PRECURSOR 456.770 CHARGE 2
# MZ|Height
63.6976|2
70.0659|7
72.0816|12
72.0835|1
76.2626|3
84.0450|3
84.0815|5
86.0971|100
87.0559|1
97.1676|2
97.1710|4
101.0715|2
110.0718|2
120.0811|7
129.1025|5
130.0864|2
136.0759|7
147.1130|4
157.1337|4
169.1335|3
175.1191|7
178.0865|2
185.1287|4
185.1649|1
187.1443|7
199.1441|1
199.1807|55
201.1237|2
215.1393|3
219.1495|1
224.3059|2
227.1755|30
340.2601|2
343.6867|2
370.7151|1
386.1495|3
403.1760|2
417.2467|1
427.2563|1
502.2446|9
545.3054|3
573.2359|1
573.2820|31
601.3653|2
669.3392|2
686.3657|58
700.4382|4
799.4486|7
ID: LLIAVC(nem)R (very strong)
Mods: N-ethylmaleimide on C6; Molecular formula: C41H73N11O10S; Share of listed intensity explained: 78%; Bond coverage: 6 of 6; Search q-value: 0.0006
Ions assigned: {"175.1191": "y1", "403.1760": "y2", "502.2446": "y3", "573.2820": "y4", "686.3657": "y5", "343.6867": "y5++", "799.4486": "y6", "227.1755": "b2", "340.2601": "b3", "386.1495": "y2-NH3", "669.3392": "y5-NH3", "199.1807": "a2", "157.1337": "int(IA-CO)", "185.1287": "int(IA)", "72.0816": "imm(V)", "86.0971": "imm(L/I)"}

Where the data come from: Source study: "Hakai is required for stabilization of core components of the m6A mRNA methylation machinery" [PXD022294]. Origin (species): Drosophila melanogaster. The study asks how the E3 ubiquitin ligase Hakai contributes to the m6A mRNA methyltransferase complex in Drosophila S2R+ cells. Proteome analyses compared Hakai-depleted cells with lacZ dsRNA control cells using SILAC forward and reverse label swaps, and label-free proteomes were acquired for control knockdowns. Experimental condition: strain: S2R+; material: cells; genotype: control knockdown (lacZ dsRNA). Peptides were produced with trypsin as the protease. The spectra come from Q Exactive Plus, and fragmentation was by HCD.